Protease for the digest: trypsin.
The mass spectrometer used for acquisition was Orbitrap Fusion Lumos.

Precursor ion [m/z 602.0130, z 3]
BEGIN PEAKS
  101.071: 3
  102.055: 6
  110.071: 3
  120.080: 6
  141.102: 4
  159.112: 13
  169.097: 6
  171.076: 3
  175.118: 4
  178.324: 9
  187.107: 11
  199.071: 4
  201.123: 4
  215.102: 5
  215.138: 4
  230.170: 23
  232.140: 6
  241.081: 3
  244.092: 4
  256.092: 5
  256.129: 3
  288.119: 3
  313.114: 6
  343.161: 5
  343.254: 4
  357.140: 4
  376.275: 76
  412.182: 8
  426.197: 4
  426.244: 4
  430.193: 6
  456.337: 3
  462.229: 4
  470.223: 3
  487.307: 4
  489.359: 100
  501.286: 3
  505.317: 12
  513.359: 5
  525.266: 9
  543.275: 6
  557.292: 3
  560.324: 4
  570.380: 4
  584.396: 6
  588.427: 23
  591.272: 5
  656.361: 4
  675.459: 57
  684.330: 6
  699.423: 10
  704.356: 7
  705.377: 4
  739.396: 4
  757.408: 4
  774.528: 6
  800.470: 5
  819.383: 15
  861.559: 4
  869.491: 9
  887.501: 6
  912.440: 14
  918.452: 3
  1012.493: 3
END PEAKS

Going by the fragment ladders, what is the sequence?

The precursor is at m/z 602.0130, its charge is 3+, and its neutral mass is 1803.017 Da.

y series | from C-terminus | start H2O + H+ (19.018):
y1 376.275: +357.257 = K(+229.16)
y2 489.359: +113.084 = L/I
y3 588.427: +99.068 = V
y4 675.459: +87.032 = S
y5 774.528: +99.069 = V
y6 861.559: +87.031 = S
Difference between MH+ and the last y ion: 942.47 = a gap (residues unknown)

We read the b series from the N-terminus, starting from a proton (1.007):
b2 215.102: +214.095 = a gap that may be D + V (this step gives no order)
b3 343.161: +128.059 = Q
b4 430.193: +87.032 = S
b5 543.275: +113.082 = L/I
b6 656.361: +113.086 = L/I
b7 757.408: +101.047 = T

The complement of y 861.559 lies 186.06 from b 757.408: a gap that may be W, or A + D, or E + G (this step gives no order)

So far the sequence reads [214.095]QSLLT[186.06]SVSVLK(+229.16), with masses in place of the unread parts. L stands for leucine or isoleucine, which have the same mass.

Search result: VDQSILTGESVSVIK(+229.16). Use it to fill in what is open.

214.095 Da is VD, whose residues add up to 214.095.
186.06 Da is GE, whose residues add up to 186.064.
The peptide's calculated mass is 1803.019 Da.

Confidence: firm, 99%
Marked peaks:
y2: 489.36
y1: 376.28
y4: 675.46
y3: 588.43
cleaved tag: 230.17
a2: 187.11
b5-H2O: 525.27
b4-H2O: 412.18
y5: 774.53
b5: 543.28
immonium E: 102.06
b4: 430.19
b2: 215.10
b3: 343.16
y6: 861.56
int. SI: 201.12
b6: 656.36
b7-H2O: 739.40
int. DQ: 244.09
b7: 757.41
int. LT: 215.14
int. TGE: 288.12
immonium Q: 101.07
b10-H2O: 1012.49